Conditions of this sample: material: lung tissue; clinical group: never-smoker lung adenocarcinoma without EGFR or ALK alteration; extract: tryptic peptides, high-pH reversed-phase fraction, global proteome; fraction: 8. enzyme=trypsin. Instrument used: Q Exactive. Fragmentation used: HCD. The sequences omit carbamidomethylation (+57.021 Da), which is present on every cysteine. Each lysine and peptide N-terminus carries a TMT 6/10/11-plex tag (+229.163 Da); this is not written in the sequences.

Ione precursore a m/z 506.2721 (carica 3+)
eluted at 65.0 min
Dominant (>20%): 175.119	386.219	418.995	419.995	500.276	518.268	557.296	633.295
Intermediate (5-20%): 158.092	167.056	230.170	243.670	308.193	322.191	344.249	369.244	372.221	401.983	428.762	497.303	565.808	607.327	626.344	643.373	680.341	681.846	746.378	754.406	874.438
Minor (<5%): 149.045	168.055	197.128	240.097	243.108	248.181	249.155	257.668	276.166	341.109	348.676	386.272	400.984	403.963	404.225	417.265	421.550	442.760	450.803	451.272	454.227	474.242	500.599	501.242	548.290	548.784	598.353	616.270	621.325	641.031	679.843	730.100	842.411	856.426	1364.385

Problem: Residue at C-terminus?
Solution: Residue: arginine (R).

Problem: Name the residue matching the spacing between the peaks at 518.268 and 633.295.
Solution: Gap of 115.027 observed, consistent with residue mass 115.027 for aspartate (D).

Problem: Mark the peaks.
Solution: 158.092 (y1-NH3+); 175.119 (y1+); 230.170 (whole tag); 243.108 (int(NQ)); 249.155 (b2-NH3++); 257.668 (b2++); 276.166 (y2+); 322.191 (b3++); 386.219 (b4++); 386.272 (b1+); 404.225 (y3+); 442.760 (b5++); 497.303 (b2-NH3+); 500.276 (b6++); 500.599 (precursor-NH3+++); 501.242 (y4-NH3+); 518.268 (y4+); 548.290 (b7-H2O++); 548.784 (b7-NH3++); 557.296 (b7++); 616.270 (y5-NH3+); 621.325 (b8++); 626.344 (b3-NH3+); 633.295 (y5+); 643.373 (b3+); 746.378 (y6+); 754.406 (b4-NH3+); 856.426 (y7-H2O+); 874.438 (y7+)

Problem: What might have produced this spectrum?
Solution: RQEQIDNQTR
Est. probability: 99%

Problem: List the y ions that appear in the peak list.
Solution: y1, y2, y3, y4, y5, y6 and y7.

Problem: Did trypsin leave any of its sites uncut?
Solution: Yes: after R1 (1 in all).

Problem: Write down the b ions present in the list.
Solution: b1, b2, b3, b4, b5, b6, b7 and b8.